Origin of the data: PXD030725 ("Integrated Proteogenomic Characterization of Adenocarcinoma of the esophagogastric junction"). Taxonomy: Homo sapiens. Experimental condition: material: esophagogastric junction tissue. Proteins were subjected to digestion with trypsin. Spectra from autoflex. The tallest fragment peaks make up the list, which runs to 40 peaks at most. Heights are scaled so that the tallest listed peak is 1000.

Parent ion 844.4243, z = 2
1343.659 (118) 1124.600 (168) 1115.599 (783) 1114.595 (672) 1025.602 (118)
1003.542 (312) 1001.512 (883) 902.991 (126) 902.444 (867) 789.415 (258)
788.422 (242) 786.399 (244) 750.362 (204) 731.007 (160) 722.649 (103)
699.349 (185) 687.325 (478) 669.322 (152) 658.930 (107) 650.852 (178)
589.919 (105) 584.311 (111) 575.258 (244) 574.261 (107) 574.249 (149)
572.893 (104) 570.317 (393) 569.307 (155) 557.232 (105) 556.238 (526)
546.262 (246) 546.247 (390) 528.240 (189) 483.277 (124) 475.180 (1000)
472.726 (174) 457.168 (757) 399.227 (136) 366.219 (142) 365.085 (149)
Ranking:
  (pyro)-EFESVLVDAFSHVAR - 35%
  other - 65%
Observed mass: 1686.834 Da
Identified fragments:
1343.659 (118)[unknown] 1124.600 (168)[unknown] 1115.599 (783)[y10 isotope] 1114.595 (672)[y10] 1025.602 (118)[unknown]
1003.542 (312)[unknown] 1001.512 (883)[y9] 902.991 (126)[unknown] 902.444 (867)[y8] 789.415 (258)[unknown]
788.422 (242)[unknown] 786.399 (244)[b7] 750.362 (204)[unknown] 731.007 (160)[unknown] 722.649 (103)[unknown]
699.349 (185)[y6-17] 687.325 (478)[b6] 669.322 (152)[b6-18] 658.930 (107)[unknown] 650.852 (178)[y12^2+]
589.919 (105)[unknown] 584.311 (111)[unknown] 575.258 (244)[unknown] 574.261 (107)[unknown] 574.249 (149)[b5]
572.893 (104)[unknown] 570.317 (393)[unknown] 569.307 (155)[y5] 557.232 (105)[unknown] 556.238 (526)[b5-18]
546.262 (246)[unknown] 546.247 (390)[unknown] 528.240 (189)[unknown] 483.277 (124)[unknown] 475.180 (1000)[b4]
472.726 (174)[unknown] 457.168 (757)[b4-18] 399.227 (136)[unknown] 366.219 (142)[unknown] 365.085 (149)[unknown]